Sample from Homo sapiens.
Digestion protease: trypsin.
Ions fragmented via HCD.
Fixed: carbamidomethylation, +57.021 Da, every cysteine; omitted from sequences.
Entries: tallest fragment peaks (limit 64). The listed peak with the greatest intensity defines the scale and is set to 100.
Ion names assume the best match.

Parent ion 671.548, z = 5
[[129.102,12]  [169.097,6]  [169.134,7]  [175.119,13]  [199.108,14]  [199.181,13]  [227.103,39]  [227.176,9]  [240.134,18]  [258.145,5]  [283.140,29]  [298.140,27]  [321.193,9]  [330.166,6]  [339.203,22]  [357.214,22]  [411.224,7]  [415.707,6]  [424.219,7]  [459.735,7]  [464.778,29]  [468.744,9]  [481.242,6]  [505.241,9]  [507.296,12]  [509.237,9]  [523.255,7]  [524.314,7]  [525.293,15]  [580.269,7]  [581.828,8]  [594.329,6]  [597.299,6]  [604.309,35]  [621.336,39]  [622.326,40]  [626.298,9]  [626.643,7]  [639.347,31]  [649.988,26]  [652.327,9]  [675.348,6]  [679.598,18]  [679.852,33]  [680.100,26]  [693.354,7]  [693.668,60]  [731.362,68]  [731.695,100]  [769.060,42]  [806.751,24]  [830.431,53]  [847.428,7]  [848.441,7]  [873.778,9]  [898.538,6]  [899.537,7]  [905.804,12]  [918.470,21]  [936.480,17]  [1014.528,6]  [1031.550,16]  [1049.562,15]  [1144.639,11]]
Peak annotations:
ion	m/z
y1	175.119
y7^2	464.778
y10^2	652.327
y14^3	597.299
y16^3	649.988
y17^3	693.668
y18^3	731.362
y19^3	769.060
y20^3	806.751
y21^3	830.431
y23^3	905.804
b2	258.145
b3	357.214
b6	639.347
b9	936.480
b9^2	468.744
b10	1049.562
b11^2	581.828
b2-H2O	240.134
b3-H2O	339.203
b5-H2O	507.296
b6-H2O	621.336
b6-NH3	622.326
b8-H2O	847.428
b8-H2O^2	424.219
b9-H2O	918.470
b9-H2O^2	459.735
b10-H2O	1031.550
b11-H2O	1144.639
internal PA	169.097
internal PE-CO	199.108
internal LL-CO	199.181
internal PE	227.103
internal LL	227.176
internal PAN	283.140
internal PEA	298.140
internal PEAL	411.224
internal PANPE	509.237
internal PANPEA	580.269
y18^3 isotope	731.695
What it could be:
#1 EKVPANPEALLLMASSQRDMEDWVQAIRR, firm, 99%
Formula: C144H237N43O45S2 | Theoretical neutral mass: 3352.7020 Da | Intensity explained: 77% | Organism: Homo sapiens | Neutral mass: 3352.704 Da | Order not fixed by the main ion series: E1-K2, P4-N6, P7-E8, A14-S15, S16-D19, M20-D22, W23-R28